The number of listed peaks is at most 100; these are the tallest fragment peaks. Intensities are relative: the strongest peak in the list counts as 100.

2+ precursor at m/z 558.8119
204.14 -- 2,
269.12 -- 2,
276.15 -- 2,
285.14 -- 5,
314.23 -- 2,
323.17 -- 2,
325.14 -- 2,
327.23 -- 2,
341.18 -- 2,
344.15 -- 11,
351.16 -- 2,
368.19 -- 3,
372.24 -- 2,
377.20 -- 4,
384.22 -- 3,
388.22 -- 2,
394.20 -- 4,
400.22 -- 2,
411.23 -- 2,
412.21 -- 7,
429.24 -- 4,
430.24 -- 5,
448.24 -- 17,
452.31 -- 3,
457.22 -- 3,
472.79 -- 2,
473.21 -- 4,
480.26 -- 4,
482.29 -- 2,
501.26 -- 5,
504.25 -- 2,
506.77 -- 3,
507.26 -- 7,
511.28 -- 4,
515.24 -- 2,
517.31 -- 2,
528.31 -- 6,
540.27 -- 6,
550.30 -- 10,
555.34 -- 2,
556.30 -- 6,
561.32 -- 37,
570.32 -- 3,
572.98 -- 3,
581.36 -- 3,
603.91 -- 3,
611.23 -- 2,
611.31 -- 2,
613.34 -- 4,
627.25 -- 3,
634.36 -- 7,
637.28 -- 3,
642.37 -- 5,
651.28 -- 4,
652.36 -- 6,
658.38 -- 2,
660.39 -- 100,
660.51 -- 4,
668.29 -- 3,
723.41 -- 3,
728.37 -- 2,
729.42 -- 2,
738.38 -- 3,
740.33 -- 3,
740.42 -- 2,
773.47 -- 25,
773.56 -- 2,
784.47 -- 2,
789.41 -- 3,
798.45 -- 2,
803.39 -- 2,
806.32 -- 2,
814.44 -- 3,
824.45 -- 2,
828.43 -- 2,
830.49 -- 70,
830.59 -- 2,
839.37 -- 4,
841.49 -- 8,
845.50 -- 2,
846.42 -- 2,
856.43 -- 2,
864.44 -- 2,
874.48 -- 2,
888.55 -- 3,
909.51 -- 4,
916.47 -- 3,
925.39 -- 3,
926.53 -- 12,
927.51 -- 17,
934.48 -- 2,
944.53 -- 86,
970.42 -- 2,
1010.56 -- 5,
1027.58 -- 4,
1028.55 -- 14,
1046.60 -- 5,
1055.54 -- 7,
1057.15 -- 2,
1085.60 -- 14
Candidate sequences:
* ATNGIVLATEK, almost certain
Precursor mass error: -8.4 ppm | Cleavages seen: 8 of 10 | From protein: Proteasome subunit alpha type (PDIGIT_LOCUS1636, A0A9W4U3A6) | Residues: 39-49 | Residues whose order the peaks leave open: A1-T2, E10-K11
Peak annotations:
* 269.12 = b3-H2O
* 276.15 = y2
* 344.15 = b4
* 377.20 = y3
* 384.22 = NGIV internal
* 448.24 = y4
* 528.31 = a6
* 550.30 = precursor-NH3(2+)
* 556.30 = b6
* 561.32 = y5
* 642.37 = y6-H2O
* 652.36 = b7-NH3
* 660.39 = y6
* 740.42 = b8
* 773.47 = y7
* 824.45 = b9-NH3
* 830.49 = y8
* 841.49 = b9
* 926.53 = y9-H2O
* 927.51 = y9-NH3
* 944.53 = y9
* 1027.58 = y10-H2O
* 1028.55 = y10-NH3

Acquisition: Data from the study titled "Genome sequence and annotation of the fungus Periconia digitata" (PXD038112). Organism: Periconia digitata. Recorded for this sample: strain: Y3 (CNCM I-4278); material: mycelium. Enzymatic digestion was performed using trypsin. Measurements were performed with timsTOF Pro as the instrument.